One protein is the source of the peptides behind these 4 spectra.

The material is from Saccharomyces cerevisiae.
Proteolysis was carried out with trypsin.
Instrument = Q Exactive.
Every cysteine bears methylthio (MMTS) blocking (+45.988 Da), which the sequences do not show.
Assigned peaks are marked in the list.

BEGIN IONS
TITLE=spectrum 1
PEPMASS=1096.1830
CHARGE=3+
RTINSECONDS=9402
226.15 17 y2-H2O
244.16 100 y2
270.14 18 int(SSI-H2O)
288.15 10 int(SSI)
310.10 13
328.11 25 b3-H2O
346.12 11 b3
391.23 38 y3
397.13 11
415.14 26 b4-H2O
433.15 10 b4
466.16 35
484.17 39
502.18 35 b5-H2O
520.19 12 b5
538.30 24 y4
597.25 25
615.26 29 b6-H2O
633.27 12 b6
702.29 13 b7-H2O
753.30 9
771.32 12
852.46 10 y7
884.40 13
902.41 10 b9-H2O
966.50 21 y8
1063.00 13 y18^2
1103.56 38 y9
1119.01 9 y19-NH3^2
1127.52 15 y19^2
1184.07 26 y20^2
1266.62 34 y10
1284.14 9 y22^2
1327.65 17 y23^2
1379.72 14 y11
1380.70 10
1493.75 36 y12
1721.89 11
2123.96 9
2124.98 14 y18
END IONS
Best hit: ETDSSISSILESSDDNINLYHNSNIFFPK
Conf.: 0.99
Close rivals: n/a

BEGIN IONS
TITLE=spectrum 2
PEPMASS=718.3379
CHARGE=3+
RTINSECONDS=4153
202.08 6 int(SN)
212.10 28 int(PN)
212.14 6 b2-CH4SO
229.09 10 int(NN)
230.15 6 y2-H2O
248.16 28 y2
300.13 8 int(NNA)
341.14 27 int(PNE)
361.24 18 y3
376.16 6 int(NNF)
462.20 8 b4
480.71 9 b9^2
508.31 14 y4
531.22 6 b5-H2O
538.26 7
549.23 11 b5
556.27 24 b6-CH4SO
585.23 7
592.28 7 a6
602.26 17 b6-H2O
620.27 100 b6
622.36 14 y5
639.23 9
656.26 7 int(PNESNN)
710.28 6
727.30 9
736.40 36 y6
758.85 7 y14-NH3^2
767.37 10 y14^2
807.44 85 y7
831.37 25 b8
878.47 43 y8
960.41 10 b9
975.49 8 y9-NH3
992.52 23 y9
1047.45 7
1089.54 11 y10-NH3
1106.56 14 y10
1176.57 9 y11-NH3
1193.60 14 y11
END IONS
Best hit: KM(ox)DASAPNESNNAANNFLTK
Conf.: 0.99
Close rivals: n/a

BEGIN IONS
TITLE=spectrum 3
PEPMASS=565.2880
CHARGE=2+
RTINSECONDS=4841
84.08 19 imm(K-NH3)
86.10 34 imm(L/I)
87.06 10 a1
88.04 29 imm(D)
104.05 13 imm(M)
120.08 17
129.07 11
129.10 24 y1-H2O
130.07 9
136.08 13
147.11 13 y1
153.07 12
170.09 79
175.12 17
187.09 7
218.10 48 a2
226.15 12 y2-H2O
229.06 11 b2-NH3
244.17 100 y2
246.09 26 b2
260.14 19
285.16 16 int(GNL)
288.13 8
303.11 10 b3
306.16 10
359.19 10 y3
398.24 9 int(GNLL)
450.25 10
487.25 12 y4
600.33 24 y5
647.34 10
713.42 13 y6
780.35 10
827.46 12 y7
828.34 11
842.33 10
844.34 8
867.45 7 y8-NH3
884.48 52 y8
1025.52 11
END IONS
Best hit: NMGNLLQDPK
Conf.: 0.99
Close rivals: n/a

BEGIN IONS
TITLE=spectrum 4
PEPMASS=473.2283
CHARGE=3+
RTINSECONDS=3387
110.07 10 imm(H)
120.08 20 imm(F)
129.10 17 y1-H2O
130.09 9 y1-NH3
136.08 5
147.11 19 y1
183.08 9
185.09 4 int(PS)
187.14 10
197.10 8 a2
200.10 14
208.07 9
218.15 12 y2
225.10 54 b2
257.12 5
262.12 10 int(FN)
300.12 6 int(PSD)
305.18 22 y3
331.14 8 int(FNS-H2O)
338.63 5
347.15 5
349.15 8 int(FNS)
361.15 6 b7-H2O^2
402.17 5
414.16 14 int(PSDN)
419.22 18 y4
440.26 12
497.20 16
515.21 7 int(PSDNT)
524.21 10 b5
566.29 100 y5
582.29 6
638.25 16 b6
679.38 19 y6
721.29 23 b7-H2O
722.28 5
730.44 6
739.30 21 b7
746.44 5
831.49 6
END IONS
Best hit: SHPSDNTIFNSAK
Conf.: 0.99
Close rivals: n/a

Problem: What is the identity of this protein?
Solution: Arrestin-related trafficking adapter 3 (ALY2, P47029).

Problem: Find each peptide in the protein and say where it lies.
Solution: KMDASAPNESNNAANNFLTK (125-144), NMGNLLQDPK (448-457), ETDSSISSILESSDDNINLYHNSNIFFPK (549-577), SHPSDNTIFNSAK (617-629).

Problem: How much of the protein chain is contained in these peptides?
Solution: 7% of the protein: 72 of 1046 residues.